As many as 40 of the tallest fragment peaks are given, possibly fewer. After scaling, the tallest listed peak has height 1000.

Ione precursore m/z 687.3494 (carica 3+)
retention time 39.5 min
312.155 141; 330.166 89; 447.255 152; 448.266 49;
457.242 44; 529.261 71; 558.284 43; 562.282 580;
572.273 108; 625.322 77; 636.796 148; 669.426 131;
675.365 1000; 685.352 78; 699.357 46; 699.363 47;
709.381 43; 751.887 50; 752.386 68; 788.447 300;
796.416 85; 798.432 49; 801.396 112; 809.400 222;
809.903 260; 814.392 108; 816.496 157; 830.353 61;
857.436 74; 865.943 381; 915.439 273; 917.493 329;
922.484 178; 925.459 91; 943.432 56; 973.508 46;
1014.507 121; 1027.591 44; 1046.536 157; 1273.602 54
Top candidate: DTIIDKDNVEEIIDSNVK (almost certain, 99%)
Molecular formula: C87H146N22O35
Theoretical neutral mass: 2059.0321 Da
Precursor error: -2.8 ppm
Share of listed intensity explained: 78%
Ion assignments:
312.155 141 b3-H2O; 330.166 89 b3; 447.255 152 y4; 448.266 49 none;
457.242 44 internal-KDNV; 529.261 71 none; 558.284 43 none; 562.282 580 y5;
572.273 108 b10²⁺; 625.322 77 none; 636.796 148 b11²⁺; 669.426 131 none;
675.365 1000 y6; 685.352 78 none; 699.357 46 none; 699.363 47 none;
709.381 43 none; 751.887 50 y13²⁺; 752.386 68 y13²⁺ M+1; 788.447 300 y7;
796.416 85 none; 798.432 49 none; 801.396 112 b7; 809.400 222 y14²⁺;
809.903 260 y14²⁺ M+1; 814.392 108 none; 816.496 157 none; 830.353 61 none;
857.436 74 y15-NH3²⁺; 865.943 381 y15²⁺; 915.439 273 b8; 917.493 329 y8;
922.484 178 y16²⁺; 925.459 91 none; 943.432 56 none; 973.508 46 none;
1014.507 121 b9; 1027.591 44 none; 1046.536 157 y9; 1273.602 54 none

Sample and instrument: The material is from Flavobacterium sp. F52. Experimental condition: material: whole cells; medium: minimal A medium with glucose. The protease here was trypsin. Note that the instrument was Orbitrap Fusion.